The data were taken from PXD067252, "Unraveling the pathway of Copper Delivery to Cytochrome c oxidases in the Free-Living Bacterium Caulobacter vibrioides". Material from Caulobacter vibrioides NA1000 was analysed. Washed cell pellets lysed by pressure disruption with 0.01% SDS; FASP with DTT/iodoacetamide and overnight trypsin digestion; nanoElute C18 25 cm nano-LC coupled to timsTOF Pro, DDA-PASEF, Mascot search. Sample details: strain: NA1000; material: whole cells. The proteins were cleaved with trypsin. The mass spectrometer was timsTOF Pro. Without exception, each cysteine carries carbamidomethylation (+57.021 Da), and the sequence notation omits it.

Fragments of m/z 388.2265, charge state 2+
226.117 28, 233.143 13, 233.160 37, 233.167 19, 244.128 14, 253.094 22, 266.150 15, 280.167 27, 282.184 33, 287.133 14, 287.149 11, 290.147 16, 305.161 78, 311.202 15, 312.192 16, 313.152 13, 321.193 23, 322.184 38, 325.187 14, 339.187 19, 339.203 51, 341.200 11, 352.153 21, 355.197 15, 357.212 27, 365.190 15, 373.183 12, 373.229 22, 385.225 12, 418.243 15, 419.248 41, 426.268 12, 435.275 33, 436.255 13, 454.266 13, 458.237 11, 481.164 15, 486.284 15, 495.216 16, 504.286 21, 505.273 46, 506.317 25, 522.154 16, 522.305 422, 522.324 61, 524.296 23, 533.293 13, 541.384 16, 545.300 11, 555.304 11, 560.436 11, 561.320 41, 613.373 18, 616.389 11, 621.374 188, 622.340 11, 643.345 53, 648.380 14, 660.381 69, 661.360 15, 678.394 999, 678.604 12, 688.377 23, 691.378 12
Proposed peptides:
1. PGVSLFR [99%]
Molecular formula: C36H58N10O9
Mass error: -0.5 ppm
Intensity explained: 67%
Order not fixed by the main ion series: F6-R7
Assigned peaks:
678.394 y(6)+
522.305 y(4)+
621.374 y(5)+
305.161 y(2)-NH3+
660.381 y(6)-H2O+
505.273 y(4)-NH3+
322.184 y(2)+
435.275 y(3)+
226.117 internal-GVS-H2O
357.212 internal-GVSL
418.243 y(3)-NH3+
661.360 y(6)-NH3+
244.128 internal-GVS
454.266 b(5)+
436.255 b(5)-H2O+